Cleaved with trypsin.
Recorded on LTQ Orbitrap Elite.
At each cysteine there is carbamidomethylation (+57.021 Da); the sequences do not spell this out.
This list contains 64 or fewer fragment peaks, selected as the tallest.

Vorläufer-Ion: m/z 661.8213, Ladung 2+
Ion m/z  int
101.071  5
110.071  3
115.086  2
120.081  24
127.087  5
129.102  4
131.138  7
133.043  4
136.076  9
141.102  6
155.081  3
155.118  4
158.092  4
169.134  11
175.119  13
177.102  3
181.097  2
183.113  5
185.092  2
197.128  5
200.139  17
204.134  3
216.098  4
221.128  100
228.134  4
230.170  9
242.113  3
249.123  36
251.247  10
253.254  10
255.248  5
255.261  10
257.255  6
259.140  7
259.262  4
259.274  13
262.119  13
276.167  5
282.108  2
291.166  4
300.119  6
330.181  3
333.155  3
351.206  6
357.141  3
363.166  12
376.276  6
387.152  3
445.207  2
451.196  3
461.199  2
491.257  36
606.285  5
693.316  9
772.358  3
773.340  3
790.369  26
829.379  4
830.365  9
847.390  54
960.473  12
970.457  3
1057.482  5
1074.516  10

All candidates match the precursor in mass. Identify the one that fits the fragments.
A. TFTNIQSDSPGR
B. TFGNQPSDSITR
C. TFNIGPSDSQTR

Answer: C
Series b and y, matched ions: 3 for A, 4 for B and 11 for C.

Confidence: confident, 99%
Fragment matches:
101.071  immonium Q
120.081  immonium F
127.087  int GP-CO
155.081  int GP
158.092  y1-NH3
175.119  y1
185.092  int PS
200.139  int NI-CO
216.098  int SQ
221.128  a2
228.134  int NI
242.113  int GPS
249.123  b2
259.140  y2-NH3
262.119  int FN
276.167  y2
282.108  int PSD-H2O
300.119  int PSD
357.141  int GPSD
363.166  b3
387.152  int PSDS
491.257  y4
606.285  y5
693.316  y6
772.358  y7-H2O
773.340  y7-NH3
790.369  y7
829.379  y8-H2O
830.365  y8-NH3
847.390  y8
960.473  y9
1057.482  y10-NH3
1074.516  y10